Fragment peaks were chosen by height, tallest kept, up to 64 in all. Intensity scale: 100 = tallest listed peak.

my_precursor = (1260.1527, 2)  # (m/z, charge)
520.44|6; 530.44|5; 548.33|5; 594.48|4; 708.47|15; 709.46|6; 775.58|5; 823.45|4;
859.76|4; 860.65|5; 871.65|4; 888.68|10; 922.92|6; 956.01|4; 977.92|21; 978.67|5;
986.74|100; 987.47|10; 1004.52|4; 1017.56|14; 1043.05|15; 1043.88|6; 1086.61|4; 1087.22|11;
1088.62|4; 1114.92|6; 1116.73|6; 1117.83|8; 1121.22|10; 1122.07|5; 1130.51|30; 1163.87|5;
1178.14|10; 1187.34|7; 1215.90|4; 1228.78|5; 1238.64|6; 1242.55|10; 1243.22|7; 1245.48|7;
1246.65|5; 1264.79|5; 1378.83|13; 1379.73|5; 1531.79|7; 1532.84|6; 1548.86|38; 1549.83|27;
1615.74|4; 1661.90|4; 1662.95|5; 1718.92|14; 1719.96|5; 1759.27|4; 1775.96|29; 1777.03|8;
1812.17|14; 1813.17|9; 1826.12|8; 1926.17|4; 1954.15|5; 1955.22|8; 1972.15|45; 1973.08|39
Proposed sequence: FLSSLPVGGIGLDFVH[Carbamidomethyl]DNGYNLK
Confidence: low, 45%
Not ruled out: FLSSLPVGGLGLDFVH[Carbamidomethyl]DNGYNLK [low, 45%]
Precursor neutral mass: 2518.291 Da
Ion assignments, assuming the first:
ion	m/z
b5-H2O	530.44
b5	548.33
y5	594.48
y6	708.47
y6 iso1	709.46
y7	823.45
y16++	888.68
y18++	986.74
y8	1017.56
y19++	1043.05
y20++	1086.61
y9	1116.73
y21-H2O++	1121.22
y21++ or b21++	1130.51
a13	1228.78
y11	1378.83
y11 iso1	1379.73
y13-NH3	1531.79
y13-NH3 iso1	1532.84
y13	1548.86
y13 iso1	1549.83
y14	1661.90
y14 iso1	1662.95
y15	1718.92
y15 iso1	1719.96
y16	1775.96
y16 iso1	1777.03
b17	1812.17
b17 iso1	1813.17
b18	1926.17
y18-H2O	1954.15
y18	1972.15
y18 iso1	1973.08

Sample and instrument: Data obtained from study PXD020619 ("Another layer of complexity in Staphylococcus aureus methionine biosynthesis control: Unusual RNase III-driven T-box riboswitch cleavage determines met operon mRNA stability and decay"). The origin of the sample is Staphylococcus aureus subsp. aureus str. Newman. Protease for the digest: trypsin. The method of fragmentation was CID. The fragment scans are low resolution (about ±0.5 m/z).